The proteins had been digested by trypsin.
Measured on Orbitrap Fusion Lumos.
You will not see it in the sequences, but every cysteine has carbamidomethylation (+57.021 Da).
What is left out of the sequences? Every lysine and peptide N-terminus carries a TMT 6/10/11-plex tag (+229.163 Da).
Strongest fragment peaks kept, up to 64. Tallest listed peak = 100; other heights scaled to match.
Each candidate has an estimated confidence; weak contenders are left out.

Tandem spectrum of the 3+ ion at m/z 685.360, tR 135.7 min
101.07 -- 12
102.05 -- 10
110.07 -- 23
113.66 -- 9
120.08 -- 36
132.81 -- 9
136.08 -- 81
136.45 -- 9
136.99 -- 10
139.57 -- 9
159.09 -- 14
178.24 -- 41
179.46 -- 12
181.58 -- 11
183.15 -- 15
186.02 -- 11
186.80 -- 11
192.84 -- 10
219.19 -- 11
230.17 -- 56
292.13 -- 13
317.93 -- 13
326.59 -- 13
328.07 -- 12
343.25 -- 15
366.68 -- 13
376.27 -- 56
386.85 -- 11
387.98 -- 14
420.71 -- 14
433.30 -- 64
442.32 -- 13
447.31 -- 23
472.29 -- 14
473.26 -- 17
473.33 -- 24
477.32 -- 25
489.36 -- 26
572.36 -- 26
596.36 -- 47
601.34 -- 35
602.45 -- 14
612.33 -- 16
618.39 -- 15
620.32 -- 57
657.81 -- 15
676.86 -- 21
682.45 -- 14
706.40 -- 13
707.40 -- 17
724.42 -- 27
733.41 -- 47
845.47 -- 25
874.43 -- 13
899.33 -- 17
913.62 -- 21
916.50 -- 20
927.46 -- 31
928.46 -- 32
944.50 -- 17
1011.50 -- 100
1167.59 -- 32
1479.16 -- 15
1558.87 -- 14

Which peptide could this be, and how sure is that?
FDQIYDVGYQYGK
Confidence: 0.99
Alternative assignments: none found

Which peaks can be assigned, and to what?
imm. Q at 101.07; imm. F at 120.08; imm. Y at 136.08; tag ion at 230.17; internal YQ at 292.13; y1 at 376.27; y2 at 433.30; y3 at 596.36; b3 at 620.32; y4-18 at 706.40; y4-17 at 707.40; y4 at 724.42; b4 at 733.41; y6 at 944.50; b6 at 1011.50; b8 at 1167.59

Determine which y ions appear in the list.
y1, y2, y3, y4 and y6.